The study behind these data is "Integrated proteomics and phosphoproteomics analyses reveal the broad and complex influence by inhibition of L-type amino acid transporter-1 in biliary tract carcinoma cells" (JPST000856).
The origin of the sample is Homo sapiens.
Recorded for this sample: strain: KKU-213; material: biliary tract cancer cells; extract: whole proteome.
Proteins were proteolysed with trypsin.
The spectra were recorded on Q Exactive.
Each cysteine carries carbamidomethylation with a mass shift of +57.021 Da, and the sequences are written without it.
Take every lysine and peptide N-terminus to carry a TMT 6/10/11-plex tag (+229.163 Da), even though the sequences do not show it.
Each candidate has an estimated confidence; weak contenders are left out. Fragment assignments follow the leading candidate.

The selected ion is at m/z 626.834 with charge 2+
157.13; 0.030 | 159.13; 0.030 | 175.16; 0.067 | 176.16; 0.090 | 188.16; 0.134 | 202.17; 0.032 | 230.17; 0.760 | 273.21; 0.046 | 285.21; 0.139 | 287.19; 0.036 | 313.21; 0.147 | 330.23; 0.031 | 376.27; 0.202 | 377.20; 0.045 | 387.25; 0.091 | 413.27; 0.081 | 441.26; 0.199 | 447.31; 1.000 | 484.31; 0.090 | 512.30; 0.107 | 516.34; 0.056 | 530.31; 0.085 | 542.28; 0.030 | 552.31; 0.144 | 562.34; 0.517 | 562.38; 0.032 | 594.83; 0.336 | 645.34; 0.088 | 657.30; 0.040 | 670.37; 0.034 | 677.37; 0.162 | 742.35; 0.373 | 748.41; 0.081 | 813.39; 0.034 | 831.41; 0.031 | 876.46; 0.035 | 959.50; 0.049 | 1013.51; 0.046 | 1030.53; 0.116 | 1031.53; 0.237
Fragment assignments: y1 +K 376.27, y2 +A 447.31, y3 +N[+0.9840] 562.34, y4 +N[+0.9840] 677.37, y5 +A 748.41, y6 +Q 876.46, b1 +M[+15.9949] 377.20, b2-CH4SO 441.26, b3-CH4SO 512.30, b5-CH4SO 742.35, b6-CH4SO 813.39, precursor-CH4SO++ 594.83, cleaved tag 230.17
Plausible peptides:
1. M[+15.9949]QAN[+0.9840]N[+0.9840]AK [0.99]
Formula: C46[13C]8H91N11[15N]2O18S
Explained intensity: 65%
Source protein: Large ribosomal subunit protein eL29 (RPL29, P47914)
Precursor neutral mass: 1251.653 Da